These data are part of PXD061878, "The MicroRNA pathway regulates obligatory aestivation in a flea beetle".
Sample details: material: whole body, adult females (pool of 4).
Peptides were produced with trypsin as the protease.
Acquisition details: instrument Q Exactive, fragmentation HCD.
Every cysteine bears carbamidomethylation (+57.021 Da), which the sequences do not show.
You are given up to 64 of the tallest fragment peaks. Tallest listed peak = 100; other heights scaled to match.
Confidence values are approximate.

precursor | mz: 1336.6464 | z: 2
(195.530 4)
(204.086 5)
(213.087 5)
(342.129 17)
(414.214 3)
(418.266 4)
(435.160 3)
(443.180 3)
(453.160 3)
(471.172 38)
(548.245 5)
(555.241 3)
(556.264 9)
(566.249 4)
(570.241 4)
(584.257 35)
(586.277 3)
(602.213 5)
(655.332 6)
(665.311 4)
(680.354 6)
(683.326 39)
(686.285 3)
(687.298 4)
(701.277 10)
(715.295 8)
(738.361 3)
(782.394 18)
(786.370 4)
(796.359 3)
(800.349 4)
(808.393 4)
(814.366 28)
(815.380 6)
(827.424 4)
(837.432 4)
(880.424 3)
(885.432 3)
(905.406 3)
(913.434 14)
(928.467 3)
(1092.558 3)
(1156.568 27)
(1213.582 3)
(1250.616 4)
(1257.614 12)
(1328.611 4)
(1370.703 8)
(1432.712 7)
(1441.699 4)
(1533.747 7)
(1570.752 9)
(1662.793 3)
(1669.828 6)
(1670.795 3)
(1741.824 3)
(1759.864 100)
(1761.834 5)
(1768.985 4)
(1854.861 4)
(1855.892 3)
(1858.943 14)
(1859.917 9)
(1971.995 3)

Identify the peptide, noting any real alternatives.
{"VMPDEEIVPEYLTPMTFQEYLK": 0.99}

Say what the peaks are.
213.09  int PD
342.13  int PDE
471.17  int PDEE
584.26  int PDEEI
680.35  y5
683.33  int PDEEIV
701.28  b6
786.37  a7
796.36  b7-18
814.37  b7
827.42  y6
880.42  y14^2
885.43  a8
913.43  b8
928.47  y7
1156.57  y9
1257.61  y10
1370.70  y11
1533.75  y12
1662.79  y13
1741.82  y14-18
1759.86  y14
1858.94  y15
1972.00  y16

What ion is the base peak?
Identity of m/z 1759.864: y14 - the last 14 residues (PEYLTPMTFQEYLK), charge 1+.

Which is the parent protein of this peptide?
Uncharacterized protein (PSYICH_LOCUS1754, A0A9P0CJC7), residues 201 to 222.